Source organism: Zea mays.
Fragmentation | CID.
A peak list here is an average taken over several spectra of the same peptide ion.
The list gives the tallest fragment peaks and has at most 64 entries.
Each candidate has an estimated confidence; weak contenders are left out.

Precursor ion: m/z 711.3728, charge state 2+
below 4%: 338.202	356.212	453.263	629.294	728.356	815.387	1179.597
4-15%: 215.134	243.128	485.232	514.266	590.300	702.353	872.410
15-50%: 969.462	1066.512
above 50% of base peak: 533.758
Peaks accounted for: 533.758 (y10²⁺); 1066.512 (y10); 969.462 (y9); 590.300 (y11²⁺); 485.232 (y9²⁺); 702.353 (precursor-H2O²⁺); 243.128 (b2); 514.266 (y4); 872.410 (y8); 215.134 (a2); 356.212 (b3); 338.202 (b3-H2O); 453.263 (b4); 629.294 (y5); 815.387 (y7); 1179.597 (y11); 728.356 (y6)
First choice: EILPPGSVDHTTR [99%]
Mods: none | Calculated monoisotopic mass: 1420.7310 Da | Bond coverage: 8 of 12 | Order taken from the database: E1-I2, H10-R13